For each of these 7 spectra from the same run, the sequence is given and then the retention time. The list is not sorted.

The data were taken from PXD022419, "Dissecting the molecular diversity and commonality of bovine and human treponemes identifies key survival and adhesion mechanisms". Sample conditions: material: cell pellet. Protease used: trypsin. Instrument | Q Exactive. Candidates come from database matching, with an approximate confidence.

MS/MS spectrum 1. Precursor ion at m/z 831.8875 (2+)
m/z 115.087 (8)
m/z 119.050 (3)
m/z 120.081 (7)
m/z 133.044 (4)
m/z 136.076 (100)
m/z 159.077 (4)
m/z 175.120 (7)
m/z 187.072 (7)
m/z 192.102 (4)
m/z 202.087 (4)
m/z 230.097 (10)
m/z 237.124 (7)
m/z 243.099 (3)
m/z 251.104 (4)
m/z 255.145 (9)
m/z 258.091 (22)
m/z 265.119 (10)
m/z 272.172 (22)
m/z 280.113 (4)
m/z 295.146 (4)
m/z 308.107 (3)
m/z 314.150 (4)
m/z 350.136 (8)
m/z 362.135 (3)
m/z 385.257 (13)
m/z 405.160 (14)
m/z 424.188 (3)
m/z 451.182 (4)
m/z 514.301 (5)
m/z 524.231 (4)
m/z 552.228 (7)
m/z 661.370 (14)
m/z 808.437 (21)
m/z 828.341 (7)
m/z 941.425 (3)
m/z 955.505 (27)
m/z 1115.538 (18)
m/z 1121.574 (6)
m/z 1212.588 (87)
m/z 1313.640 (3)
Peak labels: 136.08 imm(Y), 1212.59 y_9, 955.51 y_7, 272.17 y_2, 258.09 PC(cam) internal, 808.44 y_6, 1115.54 y_8, 405.16 PC(cam)F internal, 661.37 y_5, 385.26 y_3, 265.12 YT internal, 230.10 PC(cam)-CO internal, 255.15 y_2-NH3, 350.14 b_3, 175.12 y_1, 187.07 b_2, 828.34 PC(cam)FFFE internal, 120.08 imm(F), 237.12 YT-CO internal, 552.23 PC(cam)FF internal, 514.30 y_4, 295.15 FF internal, 280.11 C(cam)F-CO internal, 159.08 a_2, 133.04 imm(C(cam)), 451.18 b_4, 1313.64 y_10, 424.19 FFE internal, 308.11 C(cam)F internal
Interpretation: ADYTPC(cam)FFFEIPR, near certain, 99%
RT (min): 74.2

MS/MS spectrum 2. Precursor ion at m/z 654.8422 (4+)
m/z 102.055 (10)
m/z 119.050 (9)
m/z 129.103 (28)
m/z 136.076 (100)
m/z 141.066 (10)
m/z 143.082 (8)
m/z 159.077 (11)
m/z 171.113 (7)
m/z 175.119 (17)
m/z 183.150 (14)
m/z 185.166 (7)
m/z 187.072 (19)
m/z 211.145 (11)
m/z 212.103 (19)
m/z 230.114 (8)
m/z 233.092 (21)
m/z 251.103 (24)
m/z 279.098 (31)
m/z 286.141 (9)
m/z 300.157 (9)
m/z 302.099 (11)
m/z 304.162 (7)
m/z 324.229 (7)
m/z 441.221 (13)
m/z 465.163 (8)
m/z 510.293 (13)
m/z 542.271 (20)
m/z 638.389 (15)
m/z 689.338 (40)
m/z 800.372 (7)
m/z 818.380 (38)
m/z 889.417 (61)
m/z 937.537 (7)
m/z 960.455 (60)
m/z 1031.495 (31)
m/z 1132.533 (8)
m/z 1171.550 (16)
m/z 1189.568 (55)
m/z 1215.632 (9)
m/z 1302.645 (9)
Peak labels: 136.08 imm(Y), 889.42 y_7, 960.46 y_8, 1189.57 y_11, 689.34 y_5, 818.38 y_6, 279.10 b_2, 1031.50 y_9, 251.10 a_2, 542.27 y_4, 187.07 DA internal, 212.10 GTA-H2O internal, 175.12 y_1, 1171.55 y_11-H2O, 183.15 PI-CO internal, 510.29 PILGE internal, 441.22 y_3, 211.15 PI internal, 159.08 GT internal, 302.10 DAD internal, 102.06 imm(E), 141.07 GT-H2O internal, 300.16 ADL internal, 1302.65 y_12, 286.14 GEV internal, 1215.63 b_11, 1132.53 y_10, 143.08 AA internal, 465.16 b_4, 230.11 GTA internal, 171.11 LG internal, 800.37 y_6-H2O, 304.16 y_2, 324.23 PIL internal
Interpretation: YDADLKPILGEVIGTAAAEFTHER, near certain, 99%
RT (min): 88.0

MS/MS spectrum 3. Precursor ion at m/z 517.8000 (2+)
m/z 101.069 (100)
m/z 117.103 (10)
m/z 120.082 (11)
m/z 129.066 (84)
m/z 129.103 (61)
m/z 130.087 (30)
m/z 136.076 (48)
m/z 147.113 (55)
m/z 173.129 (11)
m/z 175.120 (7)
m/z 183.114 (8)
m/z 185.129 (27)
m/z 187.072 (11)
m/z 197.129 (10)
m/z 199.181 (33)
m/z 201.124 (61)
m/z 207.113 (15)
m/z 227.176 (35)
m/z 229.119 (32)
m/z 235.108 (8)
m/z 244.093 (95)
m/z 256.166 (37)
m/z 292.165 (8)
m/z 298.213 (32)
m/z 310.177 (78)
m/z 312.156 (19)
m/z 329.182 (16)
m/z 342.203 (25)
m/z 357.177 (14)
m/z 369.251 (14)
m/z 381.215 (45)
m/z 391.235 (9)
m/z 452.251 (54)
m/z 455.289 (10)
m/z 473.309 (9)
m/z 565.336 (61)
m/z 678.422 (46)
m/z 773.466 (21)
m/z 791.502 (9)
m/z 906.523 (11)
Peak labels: 244.09 b_3, 129.07 b_2, 310.18 y_2, 201.12 DL-CO internal, 565.34 y_5, 129.10 y_1-H2O, 147.11 y_1, 452.25 y_4, 136.08 imm(Y), 678.42 y_6, 381.22 y_3, 256.17 LAA internal, 227.18 LL internal, 199.18 LL-CO internal, 229.12 DL internal, 298.21 LLA internal, 130.09 y_1-NH3, 185.13 LA internal, 342.20 DLL internal, 329.18 a_4, 207.11 AY-CO internal, 357.18 b_4, 369.25 LLAA internal, 187.07 AD internal, 455.29 DLLL internal, 791.50 y_7, 292.17 y_2-H2O, 235.11 AY internal
Interpretation: GADLLLAAYK, near certain, 99%
RT (min): 51.6

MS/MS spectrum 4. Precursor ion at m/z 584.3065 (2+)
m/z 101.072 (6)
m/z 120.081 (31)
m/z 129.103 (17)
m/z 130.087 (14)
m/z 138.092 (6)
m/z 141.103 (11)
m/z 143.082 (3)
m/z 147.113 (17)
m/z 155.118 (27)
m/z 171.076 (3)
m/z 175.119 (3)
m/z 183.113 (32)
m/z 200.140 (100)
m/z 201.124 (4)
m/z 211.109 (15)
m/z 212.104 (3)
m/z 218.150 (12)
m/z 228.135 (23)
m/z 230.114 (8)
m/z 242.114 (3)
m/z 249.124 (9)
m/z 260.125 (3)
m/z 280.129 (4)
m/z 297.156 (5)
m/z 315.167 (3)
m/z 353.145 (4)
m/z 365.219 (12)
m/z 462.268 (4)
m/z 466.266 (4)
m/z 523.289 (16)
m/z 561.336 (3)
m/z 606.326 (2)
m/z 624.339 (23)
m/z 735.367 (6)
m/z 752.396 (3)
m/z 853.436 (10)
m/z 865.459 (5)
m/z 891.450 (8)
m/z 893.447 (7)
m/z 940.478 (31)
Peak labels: 200.14 a_2, 940.48 y_9, 120.08 imm(F), 228.14 b_2, 624.34 y_6, 129.10 y_1-H2O, 147.11 y_1, 523.29 y_5, 211.11 b_2-NH3, 130.09 y_1-NH3, 218.15 y_2, 365.22 y_3, 853.44 y_8, 249.12 TF internal, 230.11 TQ internal, 101.07 imm(Q), 735.37 y_7-NH3, 297.16 b_3-H2O, 466.27 y_4, 201.12 y_2-NH3, 315.17 b_3, 752.40 y_7, 212.10 TQ-H2O internal, 242.11 TGT-H2O internal, 260.13 TGT internal, 606.33 y_6-H2O
Interpretation: NLSTQTGTFAK, near certain, 99%
RT (min): 29.0

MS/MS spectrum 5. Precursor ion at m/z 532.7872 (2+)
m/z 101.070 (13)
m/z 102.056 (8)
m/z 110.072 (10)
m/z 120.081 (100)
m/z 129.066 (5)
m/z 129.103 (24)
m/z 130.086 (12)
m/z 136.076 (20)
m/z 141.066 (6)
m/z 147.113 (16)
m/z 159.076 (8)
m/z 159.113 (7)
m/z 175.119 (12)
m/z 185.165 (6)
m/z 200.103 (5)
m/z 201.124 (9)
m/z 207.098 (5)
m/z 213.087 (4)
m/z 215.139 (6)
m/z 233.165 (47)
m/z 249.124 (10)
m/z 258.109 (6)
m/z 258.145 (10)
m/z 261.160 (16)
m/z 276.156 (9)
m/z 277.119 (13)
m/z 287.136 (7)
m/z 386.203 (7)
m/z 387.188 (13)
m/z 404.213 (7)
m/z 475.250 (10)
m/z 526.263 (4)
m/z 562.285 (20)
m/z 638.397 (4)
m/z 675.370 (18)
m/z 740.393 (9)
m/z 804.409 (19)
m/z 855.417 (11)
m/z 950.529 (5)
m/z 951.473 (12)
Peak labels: 120.08 imm(F), 233.17 a_2, 129.10 y_1-H2O, 562.29 y_5, 804.41 y_7, 675.37 y_6, 261.16 b_2, 147.11 y_1, 277.12 FE internal, 387.19 y_3-NH3, 101.07 imm(Q), 130.09 y_1-NH3, 951.47 y_8, 258.15 y_2-H2O, 249.12 FE-CO internal, 475.25 y_4, 201.12 LS internal, 276.16 y_2, 102.06 imm(E), 159.08 SA internal, 386.20 y_3-H2O, 287.14 SAQ internal, 404.21 y_3, 258.11 QE internal, 141.07 SA-H2O internal, 200.10 AQ internal
Interpretation: IFELSAQEK, near certain, 99%
RT (min): 39.8

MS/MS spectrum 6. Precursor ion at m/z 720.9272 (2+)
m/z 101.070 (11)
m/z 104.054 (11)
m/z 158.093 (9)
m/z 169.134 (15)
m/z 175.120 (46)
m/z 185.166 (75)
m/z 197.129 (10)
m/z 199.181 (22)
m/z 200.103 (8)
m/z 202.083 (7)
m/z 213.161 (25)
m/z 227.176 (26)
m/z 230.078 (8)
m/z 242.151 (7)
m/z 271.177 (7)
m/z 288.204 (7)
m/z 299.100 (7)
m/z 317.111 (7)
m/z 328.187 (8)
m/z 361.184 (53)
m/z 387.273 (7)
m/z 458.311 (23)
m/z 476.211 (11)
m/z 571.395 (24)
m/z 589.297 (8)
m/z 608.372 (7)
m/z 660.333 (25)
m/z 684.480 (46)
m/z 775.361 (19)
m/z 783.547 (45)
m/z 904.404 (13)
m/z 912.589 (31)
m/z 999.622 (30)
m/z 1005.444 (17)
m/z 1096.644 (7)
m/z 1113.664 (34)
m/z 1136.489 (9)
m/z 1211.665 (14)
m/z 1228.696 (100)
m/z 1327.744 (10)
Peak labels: 1228.70 y_11, 185.17 a_2, 175.12 y_1, 684.48 y_6, 783.55 y_7, 1113.66 y_10, 912.59 y_8, 999.62 y_9, 213.16 b_2, 571.40 y_5, 458.31 y_4, 1211.67 y_11-NH3, 158.09 y_1-NH3, 230.08 DN internal, 328.19 b_3, 299.10 DNS-H2O internal, 202.08 NS internal, 1096.64 y_10-NH3, 387.27 y_3, 271.18 y_2-NH3, 317.11 DNS internal, 288.20 y_2
Interpretation: IVDNSEVLLAVLR, near certain, 99%
Apparently also in the isolation window: ILLQGTPVAQMTEDAIDGER (3+, m/z 719.70): 227.18 b_2, 361.18 y_3, 476.21 y_4, 589.30 y_5, 660.33 y_6, 775.36 y_7, 904.40 y_8, 1136.49 y_10
RT (min): 67.8

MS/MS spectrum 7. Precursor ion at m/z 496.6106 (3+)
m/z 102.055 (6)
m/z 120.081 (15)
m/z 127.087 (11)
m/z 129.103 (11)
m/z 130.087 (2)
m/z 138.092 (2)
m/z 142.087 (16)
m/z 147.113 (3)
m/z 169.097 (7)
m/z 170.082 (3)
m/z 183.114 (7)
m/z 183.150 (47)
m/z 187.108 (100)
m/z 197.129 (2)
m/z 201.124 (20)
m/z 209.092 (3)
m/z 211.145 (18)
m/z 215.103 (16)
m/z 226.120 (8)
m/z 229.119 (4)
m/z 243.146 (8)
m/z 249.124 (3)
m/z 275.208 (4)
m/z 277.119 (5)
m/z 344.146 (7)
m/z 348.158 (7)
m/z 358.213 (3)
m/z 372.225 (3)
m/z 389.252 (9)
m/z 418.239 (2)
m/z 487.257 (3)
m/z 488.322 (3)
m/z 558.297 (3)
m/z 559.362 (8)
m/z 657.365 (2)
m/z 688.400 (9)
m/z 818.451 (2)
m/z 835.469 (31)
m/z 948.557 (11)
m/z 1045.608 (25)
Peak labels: 187.11 a_2, 183.15 PI-CO internal, 835.47 y_7, 1045.61 y_9, 201.12 VE-CO internal, 211.15 PI internal, 215.10 b_2, 120.08 imm(F), 129.10 y_1-H2O, 948.56 y_8, 389.25 y_3, 688.40 y_6, 243.15 NK internal, 559.36 y_5, 344.15 b_3, 348.16 FEA internal, 102.06 imm(E), 277.12 FE internal, 229.12 VE internal, 275.21 y_2, 147.11 y_1, 488.32 y_4, 358.21 PIF internal, 487.26 PIFE internal, 558.30 PIFEA internal, 372.23 y_3-NH3, 249.12 FE-CO internal, 818.45 y_7-NH3, 197.13 VP internal, 418.24 y_7 2+, 130.09 y_1-NH3, 657.37 PIFEAV internal
Interpretation: DVEVPIFEAVNKK, near certain, 99%
RT (min): 53.9